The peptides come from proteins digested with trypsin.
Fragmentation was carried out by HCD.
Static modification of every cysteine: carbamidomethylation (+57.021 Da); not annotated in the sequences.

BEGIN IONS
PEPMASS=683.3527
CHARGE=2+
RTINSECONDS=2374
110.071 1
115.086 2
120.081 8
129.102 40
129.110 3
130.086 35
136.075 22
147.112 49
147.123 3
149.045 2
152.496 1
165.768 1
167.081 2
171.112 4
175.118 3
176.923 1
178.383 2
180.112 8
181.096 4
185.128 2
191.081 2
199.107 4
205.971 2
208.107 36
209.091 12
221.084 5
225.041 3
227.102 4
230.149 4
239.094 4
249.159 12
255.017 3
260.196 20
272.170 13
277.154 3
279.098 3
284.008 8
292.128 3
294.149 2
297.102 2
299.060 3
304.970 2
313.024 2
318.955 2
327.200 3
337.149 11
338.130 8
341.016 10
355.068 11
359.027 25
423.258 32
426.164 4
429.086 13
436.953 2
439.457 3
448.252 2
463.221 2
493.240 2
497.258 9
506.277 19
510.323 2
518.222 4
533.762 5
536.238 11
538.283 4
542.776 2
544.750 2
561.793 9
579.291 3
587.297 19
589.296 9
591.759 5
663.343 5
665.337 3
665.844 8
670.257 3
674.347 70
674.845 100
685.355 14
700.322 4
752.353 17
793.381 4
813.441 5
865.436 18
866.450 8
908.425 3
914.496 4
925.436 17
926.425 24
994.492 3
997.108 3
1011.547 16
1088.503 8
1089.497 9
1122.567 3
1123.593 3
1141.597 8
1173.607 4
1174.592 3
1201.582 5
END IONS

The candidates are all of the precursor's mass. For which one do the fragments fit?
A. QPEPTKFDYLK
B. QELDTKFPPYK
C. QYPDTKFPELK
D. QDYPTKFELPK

A, sequence QPEPTKFDYLK. The counts of b and y ions that match are 9 for A, 1 for B, 3 for C and 2 for D.

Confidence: 99%
Assigned peaks:
147.11	y1
260.20	y2
423.26	y3
538.28	y4
685.36	y5
813.44	y6
914.50	y7
1011.55	y8
506.28	y8 2+
129.10	y1-H2O
130.09	y1-NH3
1122.57	y9-H2O
561.79	y9-H2O 2+
208.11	b2-H2O
209.09	b2-NH3
337.15	b3-H2O
338.13	b3-NH3
536.24	b5-NH3
663.34	b6-H2O
925.44	b8-H2O
926.43	b8-NH3
463.22	b8-H2O 2+
1088.50	b9-H2O
1089.50	b9-NH3
544.75	b9-H2O 2+
1201.58	b10-H2O
674.35	prec-H2O 2+
674.85	prec-NH3 2+
171.11	int PT-CO
181.10	int PT-H2O
199.11	int PT
227.10	int PE
230.15	int TK
249.16	int YL-CO
277.15	int YL
279.10	int DY
327.20	int PTK
426.16	int FDY
589.30	int PTKFD
752.35	int PTKFDY
120.08	F immonium
136.08	Y immonium